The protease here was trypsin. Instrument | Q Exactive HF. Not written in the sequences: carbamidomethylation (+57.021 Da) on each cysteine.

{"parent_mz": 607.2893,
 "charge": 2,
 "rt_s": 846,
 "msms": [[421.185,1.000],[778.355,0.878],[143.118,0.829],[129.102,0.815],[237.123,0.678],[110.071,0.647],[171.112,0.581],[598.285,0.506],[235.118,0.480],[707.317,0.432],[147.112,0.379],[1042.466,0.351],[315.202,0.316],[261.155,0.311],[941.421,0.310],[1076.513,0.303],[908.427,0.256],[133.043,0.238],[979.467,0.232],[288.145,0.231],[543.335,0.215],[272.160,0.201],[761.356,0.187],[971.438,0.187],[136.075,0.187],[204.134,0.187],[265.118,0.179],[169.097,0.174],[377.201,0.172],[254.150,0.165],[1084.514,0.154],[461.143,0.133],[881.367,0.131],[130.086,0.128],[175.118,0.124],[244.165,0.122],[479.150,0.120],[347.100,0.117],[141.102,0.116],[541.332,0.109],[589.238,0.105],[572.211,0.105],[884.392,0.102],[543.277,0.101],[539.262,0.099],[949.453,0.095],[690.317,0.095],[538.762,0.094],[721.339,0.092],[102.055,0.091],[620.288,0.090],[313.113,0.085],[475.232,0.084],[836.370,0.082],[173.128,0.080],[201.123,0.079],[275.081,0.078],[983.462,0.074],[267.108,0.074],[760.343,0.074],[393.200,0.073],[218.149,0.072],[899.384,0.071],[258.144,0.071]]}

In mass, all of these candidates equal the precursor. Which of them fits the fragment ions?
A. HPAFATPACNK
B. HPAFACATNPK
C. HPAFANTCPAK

C; HPAFANTCPAK. Matched b and y ions stand at 10 for A, 9 for B and 12 for C.

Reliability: fairly high, 90%
Ion assignments: 129.102 y1-18, 110.071 H immonium, 598.285 precursor-18(2+), 235.118 b2, 147.112 y1, 315.202 y3, 1076.513 y10, 908.427 y8, 133.043 C(cam) immonium, 979.467 y9, 288.145 b3-18, 761.356 y7, 881.367 b8-18, 130.086 y1-17, 539.262 y10(2+) iso1, 690.317 y6, 538.762 y10(2+), 721.339 b7-18, 620.288 b6-18, 475.232 y4, 201.123 y2-17, 218.149 y2, 899.384 b8